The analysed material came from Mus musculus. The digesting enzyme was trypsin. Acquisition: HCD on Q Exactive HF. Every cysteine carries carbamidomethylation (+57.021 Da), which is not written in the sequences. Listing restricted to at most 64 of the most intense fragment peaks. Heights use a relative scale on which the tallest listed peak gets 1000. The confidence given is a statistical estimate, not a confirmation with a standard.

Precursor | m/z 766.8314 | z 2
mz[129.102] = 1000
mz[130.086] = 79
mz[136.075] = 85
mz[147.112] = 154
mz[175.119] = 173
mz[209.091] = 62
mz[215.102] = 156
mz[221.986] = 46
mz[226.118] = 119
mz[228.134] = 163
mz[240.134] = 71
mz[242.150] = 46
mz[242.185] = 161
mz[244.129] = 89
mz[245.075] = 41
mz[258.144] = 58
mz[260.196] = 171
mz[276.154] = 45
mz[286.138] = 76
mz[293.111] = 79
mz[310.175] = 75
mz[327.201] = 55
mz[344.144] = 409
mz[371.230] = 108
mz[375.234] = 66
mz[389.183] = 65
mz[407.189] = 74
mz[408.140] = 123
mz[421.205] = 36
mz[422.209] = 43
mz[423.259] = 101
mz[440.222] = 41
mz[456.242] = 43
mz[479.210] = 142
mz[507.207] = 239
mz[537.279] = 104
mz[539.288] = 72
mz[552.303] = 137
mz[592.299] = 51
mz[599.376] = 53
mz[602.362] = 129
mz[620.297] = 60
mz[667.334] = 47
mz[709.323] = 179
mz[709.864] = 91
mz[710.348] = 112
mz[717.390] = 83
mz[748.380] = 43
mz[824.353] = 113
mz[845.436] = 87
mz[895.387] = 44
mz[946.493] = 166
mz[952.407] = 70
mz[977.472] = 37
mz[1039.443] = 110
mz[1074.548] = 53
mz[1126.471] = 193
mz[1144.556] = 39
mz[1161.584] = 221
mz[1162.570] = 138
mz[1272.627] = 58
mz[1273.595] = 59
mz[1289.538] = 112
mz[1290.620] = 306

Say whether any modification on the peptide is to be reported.
Yes, it is modified: deamidation on N8.

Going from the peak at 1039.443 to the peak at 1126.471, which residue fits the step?
The peaks are 87.028 apart, matching serine (S) with residue mass 87.032.

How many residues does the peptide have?
14 residues.

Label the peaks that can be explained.
y1 +R at 175.119; y4 +TFN at 537.279; y8 at 895.387; y9 +G at 952.407; y10 +S at 1039.443; y11 +S at 1126.471; y12 +Y at 1289.538; b2 +DK at 244.129; b3 +Y at 407.189; b7 at 709.323; b8 +N[Deamidated] at 824.353; b2-H2O at 226.118; b3-H2O at 389.183; immonium Y at 136.075

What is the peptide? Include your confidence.
DKYSSGAN[Deamidated]GDTFNR
Confidence: secure

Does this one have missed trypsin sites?
1 found, after K2.

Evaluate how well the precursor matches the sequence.
Theoretical m/z 766.8342; mass error -3.7 ppm.